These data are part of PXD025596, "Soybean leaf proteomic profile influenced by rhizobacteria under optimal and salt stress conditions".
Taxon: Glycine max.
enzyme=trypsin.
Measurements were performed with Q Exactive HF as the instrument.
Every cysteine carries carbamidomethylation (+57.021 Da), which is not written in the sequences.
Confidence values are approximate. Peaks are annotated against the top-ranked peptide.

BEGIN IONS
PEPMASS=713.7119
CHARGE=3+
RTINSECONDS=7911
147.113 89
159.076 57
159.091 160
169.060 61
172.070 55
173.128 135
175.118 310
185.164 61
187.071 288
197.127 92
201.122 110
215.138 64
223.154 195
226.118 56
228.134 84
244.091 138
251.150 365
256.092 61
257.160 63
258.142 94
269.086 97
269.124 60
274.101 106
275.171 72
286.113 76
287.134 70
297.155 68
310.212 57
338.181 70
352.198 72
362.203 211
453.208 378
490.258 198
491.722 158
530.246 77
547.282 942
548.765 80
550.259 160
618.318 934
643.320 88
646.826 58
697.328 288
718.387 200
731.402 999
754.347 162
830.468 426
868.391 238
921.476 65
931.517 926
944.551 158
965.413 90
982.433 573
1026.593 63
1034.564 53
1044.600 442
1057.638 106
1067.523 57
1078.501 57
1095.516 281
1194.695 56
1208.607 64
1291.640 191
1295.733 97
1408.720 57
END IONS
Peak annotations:
y1 175.118
y4 490.258
y5 547.282
y6 618.318
y7 731.402
y8 830.468
y9 931.517
y10 1044.600
b2 251.150
b3 338.181
b4 453.208
b5 550.259
b6 697.328
b7 754.347
b8 868.391
b9 982.433
b9^2 491.722
b10 1095.516
b11 1208.607
b13 1408.720
y2-NH3 287.134
y10-H2O 1026.593
b9-NH3 965.413
b10-NH3 1078.501
b12-H2O 1291.640
a2 223.154
a10 1067.523
int GN 172.070
int LS-CO 173.128
int LT-H2O 197.127
int LS 201.122
int LT 215.138
int NL 228.134
int GNN 286.113
int PFGNNL 643.320
Candidates:
* HLSDPFGNNLLTVIAGSVER | 99%
Chemical formula: C94H151N27O30
Calculated mass: 2138.1120 Da
Mass error: +0.9 ppm
Explained intensity: 77%
Cleavages seen: 16 of 19
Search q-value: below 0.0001
Protein match: Chlorophyll a-b binding protein, chloroplastic (LOC100817348, A0A0R0ERF9)
Protein's organism: Glycine max
Order not shown by the fragments: H1-L2, S17-E19
Looks chimeric with: SGEGGEINVTHLLLGIWSQK (3+, m/z 713.38): y1 147.113, b3 274.101, y2 275.171, y3 362.203, y6 718.387, y8 944.551, y9 1057.638, y10 1194.695